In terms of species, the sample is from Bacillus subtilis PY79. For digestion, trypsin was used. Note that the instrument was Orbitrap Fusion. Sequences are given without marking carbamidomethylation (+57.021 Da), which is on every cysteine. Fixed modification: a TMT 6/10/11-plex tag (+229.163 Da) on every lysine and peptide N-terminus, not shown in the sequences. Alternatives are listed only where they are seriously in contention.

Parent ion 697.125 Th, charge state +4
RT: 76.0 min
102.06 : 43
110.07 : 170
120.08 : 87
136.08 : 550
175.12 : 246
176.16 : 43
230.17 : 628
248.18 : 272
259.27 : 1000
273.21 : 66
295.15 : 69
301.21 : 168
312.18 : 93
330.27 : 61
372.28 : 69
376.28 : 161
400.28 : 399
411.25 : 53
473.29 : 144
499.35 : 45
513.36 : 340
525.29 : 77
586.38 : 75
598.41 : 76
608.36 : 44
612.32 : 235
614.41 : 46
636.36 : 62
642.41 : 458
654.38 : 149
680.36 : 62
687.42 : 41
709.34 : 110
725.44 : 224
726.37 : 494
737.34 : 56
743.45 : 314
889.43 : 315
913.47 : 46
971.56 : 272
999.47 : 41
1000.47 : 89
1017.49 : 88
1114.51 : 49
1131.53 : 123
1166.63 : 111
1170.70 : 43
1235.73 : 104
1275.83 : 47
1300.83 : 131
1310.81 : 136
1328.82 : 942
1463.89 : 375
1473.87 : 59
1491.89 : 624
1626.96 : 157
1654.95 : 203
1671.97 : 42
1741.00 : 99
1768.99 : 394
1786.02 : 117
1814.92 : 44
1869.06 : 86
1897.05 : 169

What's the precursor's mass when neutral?
The value is 2784.471 Da, the product of (m/z − 1.00728) and 4.

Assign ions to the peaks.
b8 (1328.82) | tag ion (230.17) | b9 (1491.89) | imm. Y (136.08) | y6 (726.37) | b4 (642.41) | b2 (400.28) | b11 (1768.99) | a9 (1463.89) | b3 (513.36) | y7 (889.43) | b5 (743.45) | b7 (971.56) | y1 (175.12) | y5 (612.32) | b5-18 (725.44) | b10 (1654.95) | imm. H (110.07) | b12 (1897.05) | b1 (301.21) | a10 (1626.96) | internal DK (473.29) | b8-18 (1310.81) | a8 (1300.83) | y9 (1131.53) | y6-17 (709.34) | a11 (1741.00) | y2 (312.18) | y8-17 (1000.47) | y8 (1017.49) | a12 (1869.06) | y4 (525.29) | internal LDK (586.38) | a2 (372.28) | y2-17 (295.15) | a1 (273.21) | internal DKY (636.36) | b9-18 (1473.87) | y3 (411.25) | y9-17 (1114.51) | a4 (614.41) | y12 (1814.92) | imm. E (102.06) | internal TLDK (687.42)

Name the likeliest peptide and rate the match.
AVIETLDKYYNQYNSNVHR, firm, 99%

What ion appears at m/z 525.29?
The peak at m/z 525.29 belongs to y4, i.e. the last 4 residues (NVHR), charge 1+.